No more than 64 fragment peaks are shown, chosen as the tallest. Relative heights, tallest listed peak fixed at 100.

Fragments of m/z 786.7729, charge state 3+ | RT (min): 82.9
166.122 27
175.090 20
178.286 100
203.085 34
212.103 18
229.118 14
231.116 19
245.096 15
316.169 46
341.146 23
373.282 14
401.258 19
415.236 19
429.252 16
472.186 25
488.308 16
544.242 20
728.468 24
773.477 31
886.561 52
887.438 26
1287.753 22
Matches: {"MALIVDPM[+15.9949]LATGGSVIATIDLLK": 0.90}
Molecular formula: C105H184N24O32S2
Calculated monoisotopic mass: 2357.2950 Da
Cleavages seen: 9 of 22
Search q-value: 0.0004
From protein: Uracil phosphoribosyltransferase (upp, P0A8F2)
Location: 125-147
Protein's organism: Escherichia coli
Precursor neutral mass: 2357.297 Da
Residues the ladder does not order: M1-A2, V5-M8, L9-A10, T11-V15, A17-I19, L21-K23
Marked peaks: 175.090 (a2) | 203.085 (b2) | 229.118 (int ID) | 245.096 (int PM[+15.9949]) | 316.169 (b3) | 373.282 (y3) | 401.258 (a4) | 429.252 (b4) | 488.308 (y4) | 773.477 (y7) | 886.561 (y8) | 887.438 (b8) | 1287.753 (y13)

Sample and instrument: The sample was sourced from Escherichia coli. The study develops and validates false-discovery-rate estimation for protein-protein interactions identified by crosslinking mass spectrometry in E. coli. In this dataset, complexes affinity-purified from E. coli K12 strains with endogenously SPA-tagged RpoB, NusG or YacL were crosslinked with the photoactivatable crosslinker sulfo-SDA. Crosslinked peptides were separated by size exclusion and acquired per fraction in duplicate injections to map the binding site of YacL on RNA polymerase. Sample conditions: run type: fraction series; strain: K12; material: affinity pull-down eluate from cell lysate; genotype: SPA-tagged nusG; treatment: anti-FLAG pull-down, bait NusG; extract: sulfo-SDA crosslinked tryptic peptides, peptide size exclusion fraction; fraction: SEC fraction 06. Digestion protease: trypsin. Mass spectrometer used: Orbitrap Fusion Lumos.